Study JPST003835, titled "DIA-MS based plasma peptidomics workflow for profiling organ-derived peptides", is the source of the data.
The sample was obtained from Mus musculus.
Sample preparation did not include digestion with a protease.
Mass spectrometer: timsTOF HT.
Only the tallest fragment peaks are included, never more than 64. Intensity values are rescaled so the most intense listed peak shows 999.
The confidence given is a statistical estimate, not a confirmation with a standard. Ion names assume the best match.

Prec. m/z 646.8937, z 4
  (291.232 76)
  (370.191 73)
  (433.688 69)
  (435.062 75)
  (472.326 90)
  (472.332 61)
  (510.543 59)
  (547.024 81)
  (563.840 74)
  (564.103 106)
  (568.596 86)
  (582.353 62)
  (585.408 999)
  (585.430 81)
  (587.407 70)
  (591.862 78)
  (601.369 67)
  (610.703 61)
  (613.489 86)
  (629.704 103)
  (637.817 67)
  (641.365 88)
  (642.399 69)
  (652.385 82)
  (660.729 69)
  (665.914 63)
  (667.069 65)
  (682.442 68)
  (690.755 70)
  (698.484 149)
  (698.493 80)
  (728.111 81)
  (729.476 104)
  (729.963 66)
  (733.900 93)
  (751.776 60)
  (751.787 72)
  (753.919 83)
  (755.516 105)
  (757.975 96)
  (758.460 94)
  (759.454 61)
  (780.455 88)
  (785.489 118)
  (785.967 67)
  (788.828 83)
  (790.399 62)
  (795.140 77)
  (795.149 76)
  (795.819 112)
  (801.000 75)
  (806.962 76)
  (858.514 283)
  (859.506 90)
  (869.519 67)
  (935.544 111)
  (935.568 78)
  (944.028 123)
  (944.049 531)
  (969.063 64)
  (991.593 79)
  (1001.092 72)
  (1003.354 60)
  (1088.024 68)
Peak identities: y4 472.326 | y5 +I 585.408 | y6 +I 698.493 | y7 +G 755.516 | b15^2 801.000 | b16^2 +D 858.514 | b18^2 +NG 944.049 | b18^3 629.704 | b18-NH3^2 935.544 | b19-H2O^2 991.593 | precursor-H2O^4 642.399
Best hit: SLALLPTKRHLLLGSDNGIIRLLA 0.90
Mods: none; Calculated mass: 2583.5588 Da; Intensity explained: 38%; Bond coverage: 6 of 23; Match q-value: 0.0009; Observed mass: 2583.546 Da; Stretches of unproven order: S1-S15, R21-A24